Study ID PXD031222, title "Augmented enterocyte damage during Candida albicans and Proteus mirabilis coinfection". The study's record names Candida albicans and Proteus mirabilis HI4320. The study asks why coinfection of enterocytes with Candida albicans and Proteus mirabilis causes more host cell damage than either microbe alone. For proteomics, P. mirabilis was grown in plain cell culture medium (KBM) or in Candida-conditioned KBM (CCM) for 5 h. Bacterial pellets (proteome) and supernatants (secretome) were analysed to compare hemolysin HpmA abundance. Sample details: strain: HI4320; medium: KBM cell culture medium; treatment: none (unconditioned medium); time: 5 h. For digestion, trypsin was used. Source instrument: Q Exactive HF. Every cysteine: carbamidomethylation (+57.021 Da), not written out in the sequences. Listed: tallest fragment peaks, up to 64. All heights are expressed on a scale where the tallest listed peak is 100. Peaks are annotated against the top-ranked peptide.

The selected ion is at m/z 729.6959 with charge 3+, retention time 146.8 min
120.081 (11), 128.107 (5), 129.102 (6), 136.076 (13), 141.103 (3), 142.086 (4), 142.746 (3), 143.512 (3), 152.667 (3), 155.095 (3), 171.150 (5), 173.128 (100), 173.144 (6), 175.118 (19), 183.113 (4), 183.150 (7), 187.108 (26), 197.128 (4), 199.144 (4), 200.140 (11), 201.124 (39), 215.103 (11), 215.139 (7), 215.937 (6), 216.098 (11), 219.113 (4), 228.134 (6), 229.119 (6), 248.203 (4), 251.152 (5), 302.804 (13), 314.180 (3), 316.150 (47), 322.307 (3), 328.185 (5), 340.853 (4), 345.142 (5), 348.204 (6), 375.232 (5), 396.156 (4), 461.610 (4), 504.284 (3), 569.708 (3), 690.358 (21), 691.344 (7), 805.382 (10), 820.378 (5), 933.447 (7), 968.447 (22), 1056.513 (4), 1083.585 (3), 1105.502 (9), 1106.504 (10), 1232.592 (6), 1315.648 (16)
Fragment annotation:
ion	m/z
y1 +R	175.118
y3 +SL	375.232
y4 +E	504.284
y5 +W	690.358
y6 +D	805.382
y7 +Y	968.447
y8 +H	1105.502
y10 +PL	1315.648
b2 +SL	201.124
b3 +D	316.150
b2-H2O	183.113
a2	173.128
int. DV-CO	187.108
int. LT-H2O	197.128
int. DV	215.103
int. LT	215.139
int. TN	216.098
int. LD	229.119
int. LH	251.152
int. LDV	328.185
int. TNE	345.142
int. PLH	348.204
imm. Y	136.076
y8 isotope	1106.504
Putative peptide: SLDVLTNEPLHYDWESLR (99%)
Molecular formula: C98H147N25O32 | Mass error: +0.7 ppm | Backbone bonds with an ion: 10 of 17 | Protein: Ribonucleoside-diphosphate reductase (nrdA, B4EZ31) | Observed mass: 2186.066 Da | Order not fixed by the main ion series: S1-L2, V4-E8, P9-L10, S16-L17